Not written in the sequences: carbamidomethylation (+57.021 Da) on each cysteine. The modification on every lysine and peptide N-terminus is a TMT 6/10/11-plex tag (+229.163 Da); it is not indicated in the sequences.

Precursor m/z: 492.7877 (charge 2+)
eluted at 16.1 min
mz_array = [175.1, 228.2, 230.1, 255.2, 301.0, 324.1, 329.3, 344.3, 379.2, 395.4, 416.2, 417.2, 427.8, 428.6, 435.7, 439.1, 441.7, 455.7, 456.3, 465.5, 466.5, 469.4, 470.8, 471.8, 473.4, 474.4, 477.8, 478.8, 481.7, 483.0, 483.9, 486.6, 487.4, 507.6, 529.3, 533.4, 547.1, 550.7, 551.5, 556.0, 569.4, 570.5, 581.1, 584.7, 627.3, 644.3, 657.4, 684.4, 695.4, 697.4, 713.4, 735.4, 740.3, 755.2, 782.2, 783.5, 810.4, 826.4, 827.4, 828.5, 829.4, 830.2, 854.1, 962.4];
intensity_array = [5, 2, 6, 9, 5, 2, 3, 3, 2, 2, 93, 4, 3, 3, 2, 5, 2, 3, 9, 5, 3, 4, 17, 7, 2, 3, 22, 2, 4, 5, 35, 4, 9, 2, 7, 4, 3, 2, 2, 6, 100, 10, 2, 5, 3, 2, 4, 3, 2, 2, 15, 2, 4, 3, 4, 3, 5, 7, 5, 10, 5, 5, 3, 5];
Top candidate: ADLPSPR (confidence 90%)
Modifications: only the fixed ones; Molecular formula: C40[13C]4H74N11[15N]O13; Matched intensity: 57%; Bond coverage: 5 of 6; Neutral mass: 983.561 Da
Ions assigned: 569.4 (y5); 416.2 (b2); 483.9 (prec-H2O++); 713.4 (b5); 570.5 (y5 13C); 456.3 (y4); 255.2 (y2-NH3); 529.3 (b3); 175.1 (y1); 810.4 (b6); 417.2 (b2 13C); 684.4 (y6); 695.4 (b5-H2O)

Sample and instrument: Species in the dataset: Homo sapiens and Mus musculus. Sorted reticulocytes lysed in urea, reduced/alkylated, chloroform-methanol precipitated, Trypsin/LysC digested, TMT labeled, pooled, basic pH reversed-phase fractionated (12 fractions), nanoLC on Accucore C18, Orbitrap Lumos/Ascend with FAIMS in SPS-MS3 mode. Sample details: material: sorted blood reticulocytes; method: TMT multiplexed, SPS-MS3 with FAIMS; fraction: BPRP fraction 10. The digestion used trypsin. Ion dissociation was performed by CID. Expect fragment mass errors of up to 0.5 m/z.